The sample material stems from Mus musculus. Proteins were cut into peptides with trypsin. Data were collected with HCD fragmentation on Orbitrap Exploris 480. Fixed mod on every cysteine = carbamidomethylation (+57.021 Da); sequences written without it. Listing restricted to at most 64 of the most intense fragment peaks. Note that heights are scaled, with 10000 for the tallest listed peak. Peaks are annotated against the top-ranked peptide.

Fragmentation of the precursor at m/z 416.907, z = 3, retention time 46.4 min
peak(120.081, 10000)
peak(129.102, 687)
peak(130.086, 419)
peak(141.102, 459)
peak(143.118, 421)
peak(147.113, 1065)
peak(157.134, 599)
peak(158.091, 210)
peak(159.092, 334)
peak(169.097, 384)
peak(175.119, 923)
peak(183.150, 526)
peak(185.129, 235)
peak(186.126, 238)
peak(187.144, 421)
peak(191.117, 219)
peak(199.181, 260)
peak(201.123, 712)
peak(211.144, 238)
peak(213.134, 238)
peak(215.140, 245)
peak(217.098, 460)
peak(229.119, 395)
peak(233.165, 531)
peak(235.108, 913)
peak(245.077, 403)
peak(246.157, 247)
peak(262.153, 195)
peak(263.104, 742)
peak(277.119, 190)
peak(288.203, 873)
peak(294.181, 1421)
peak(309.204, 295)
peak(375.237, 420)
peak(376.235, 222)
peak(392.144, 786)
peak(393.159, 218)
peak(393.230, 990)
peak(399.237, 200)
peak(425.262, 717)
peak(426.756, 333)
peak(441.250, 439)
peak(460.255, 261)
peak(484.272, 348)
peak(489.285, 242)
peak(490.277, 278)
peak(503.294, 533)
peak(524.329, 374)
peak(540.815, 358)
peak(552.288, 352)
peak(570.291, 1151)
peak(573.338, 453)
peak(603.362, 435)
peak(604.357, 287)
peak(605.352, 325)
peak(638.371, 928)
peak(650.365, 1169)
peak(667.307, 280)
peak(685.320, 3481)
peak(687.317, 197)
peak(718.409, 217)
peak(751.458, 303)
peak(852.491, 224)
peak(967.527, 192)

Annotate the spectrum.
175.119 -> y1 +R; 288.203 -> y2 +L; 425.262 -> y3 +H; 213.134 -> y3²⁺; 524.329 -> y4 +V; 638.371 -> y5 +N; 751.458 -> y6 +I; 376.235 -> y6²⁺; 852.491 -> y7 +T; 426.756 -> y7²⁺; 967.527 -> y8 +D; 484.272 -> y8²⁺; 540.815 -> y9²⁺ +L; 393.230 -> y10³⁺ +P; 169.097 -> b2 +AP; 158.091 -> y1-NH3; 141.102 -> a2

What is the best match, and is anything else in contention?
APLDTINVHLR
Posterior probability: 0.99